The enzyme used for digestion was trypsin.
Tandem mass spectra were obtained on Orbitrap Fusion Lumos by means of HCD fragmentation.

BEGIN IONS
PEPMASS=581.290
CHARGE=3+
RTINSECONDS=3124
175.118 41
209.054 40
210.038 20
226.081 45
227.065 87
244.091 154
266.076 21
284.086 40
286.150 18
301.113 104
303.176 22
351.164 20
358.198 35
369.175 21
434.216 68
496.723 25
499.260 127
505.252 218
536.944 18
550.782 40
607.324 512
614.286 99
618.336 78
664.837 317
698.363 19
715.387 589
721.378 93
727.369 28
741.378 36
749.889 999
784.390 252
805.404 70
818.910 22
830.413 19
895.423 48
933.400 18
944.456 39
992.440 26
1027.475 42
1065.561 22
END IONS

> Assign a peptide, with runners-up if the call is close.
DQGIDLRNDPLAMQR (prob. 0.99)

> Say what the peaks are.
- 175.118: y1
- 303.176: y2
- 434.216: y3
- 505.252: y4
- 618.336: y5
- 715.387: y6
- 358.198: y6^2
- 830.413: y7
- 944.456: y8
- 550.782: y9^2
- 607.324: y10^2
- 664.837: y11^2
- 721.378: y12^2
- 749.889: y13^2
- 244.091: b2
- 301.113: b3
- 1027.475: b9
- 286.150: y2-17
- 698.363: y6-17
- 741.378: y13-17^2
- 805.404: y14-17^2
- 226.081: b2-18
- 227.065: b2-17
- 284.086: b3-17
- 895.423: b8-17
- 499.260: int(DLRN)